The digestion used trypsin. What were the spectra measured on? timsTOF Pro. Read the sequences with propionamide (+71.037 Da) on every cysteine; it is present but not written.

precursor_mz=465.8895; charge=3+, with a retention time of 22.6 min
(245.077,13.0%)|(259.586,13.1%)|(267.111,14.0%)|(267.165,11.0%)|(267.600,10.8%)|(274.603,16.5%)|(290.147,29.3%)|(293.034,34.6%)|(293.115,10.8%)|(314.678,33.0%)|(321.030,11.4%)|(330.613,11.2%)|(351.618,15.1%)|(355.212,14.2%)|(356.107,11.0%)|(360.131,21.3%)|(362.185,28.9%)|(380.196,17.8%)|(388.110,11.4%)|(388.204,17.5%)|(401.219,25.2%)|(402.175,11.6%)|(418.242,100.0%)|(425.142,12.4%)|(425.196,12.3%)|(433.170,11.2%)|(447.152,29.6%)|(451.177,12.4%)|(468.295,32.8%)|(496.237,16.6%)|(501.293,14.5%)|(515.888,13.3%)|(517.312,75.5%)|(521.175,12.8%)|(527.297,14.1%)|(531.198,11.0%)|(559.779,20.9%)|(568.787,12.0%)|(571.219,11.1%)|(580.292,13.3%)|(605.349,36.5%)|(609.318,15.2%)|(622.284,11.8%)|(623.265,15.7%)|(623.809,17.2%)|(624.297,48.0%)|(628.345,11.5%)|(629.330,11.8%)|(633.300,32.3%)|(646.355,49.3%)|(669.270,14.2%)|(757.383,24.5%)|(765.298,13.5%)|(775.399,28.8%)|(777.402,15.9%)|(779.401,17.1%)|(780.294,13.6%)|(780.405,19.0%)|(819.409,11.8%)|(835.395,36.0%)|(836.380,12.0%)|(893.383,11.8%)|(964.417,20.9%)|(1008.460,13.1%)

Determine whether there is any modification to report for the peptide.
No, there is none to report.

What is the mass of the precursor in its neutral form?
Neutral mass: 1394.647 Da; formula: (m/z − 1.00728) × 3.

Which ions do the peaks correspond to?
355.212	y3
468.295	y4
605.349	y5
779.401	y6
568.787	y9^2+
559.779	y9-18^2+
623.809	y10-18^2+
624.297	y10-17^2+

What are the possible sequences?
MQEDLCHIAHK, probability 98%